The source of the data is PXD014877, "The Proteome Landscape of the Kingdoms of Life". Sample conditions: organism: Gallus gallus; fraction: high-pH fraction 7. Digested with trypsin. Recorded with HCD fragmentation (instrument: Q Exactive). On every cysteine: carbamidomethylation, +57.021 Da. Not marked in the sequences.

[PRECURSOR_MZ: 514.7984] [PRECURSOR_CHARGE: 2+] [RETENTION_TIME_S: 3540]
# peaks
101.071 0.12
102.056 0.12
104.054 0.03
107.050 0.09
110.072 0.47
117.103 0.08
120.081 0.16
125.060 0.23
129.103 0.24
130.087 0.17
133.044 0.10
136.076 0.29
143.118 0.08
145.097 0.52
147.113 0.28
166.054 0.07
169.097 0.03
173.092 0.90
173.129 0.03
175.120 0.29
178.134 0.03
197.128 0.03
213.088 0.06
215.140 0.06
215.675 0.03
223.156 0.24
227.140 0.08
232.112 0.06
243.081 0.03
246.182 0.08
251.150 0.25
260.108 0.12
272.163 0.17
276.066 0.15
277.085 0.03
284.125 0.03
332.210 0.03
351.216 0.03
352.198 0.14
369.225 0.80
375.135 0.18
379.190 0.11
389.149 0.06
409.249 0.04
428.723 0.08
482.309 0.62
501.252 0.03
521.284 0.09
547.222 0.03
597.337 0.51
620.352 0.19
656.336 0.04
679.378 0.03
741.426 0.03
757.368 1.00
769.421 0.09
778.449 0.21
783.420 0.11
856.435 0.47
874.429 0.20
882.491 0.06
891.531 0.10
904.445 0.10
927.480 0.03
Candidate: HLVGNVYVK
Probability correct: 0.99
Not ruled out: none close
Modifications: none
Chemical formula: C48H77N13O12
Calculated mass: 1027.5815 Da
Matched intensity: 26%
Bonds covered: 7 of 8
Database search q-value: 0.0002
Precursor neutral mass: 1027.582 Da
Cleavage: one end was not made by the enzyme
Residues the ladder does not order: G4-N5
Peak labels:
- 147.113: y1
- 246.182: y2
- 409.249: y3
- 679.378: y6
- 778.449: y7
- 891.531: y8
- 251.150: b2
- 521.284: b5
- 620.352: b6
- 783.420: b7
- 882.491: b8
- 129.103: y1-H2O
- 130.087: y1-NH3
- 332.210: b3-H2O
- 223.156: a2
- 110.072: H immonium
- 136.076: Y immonium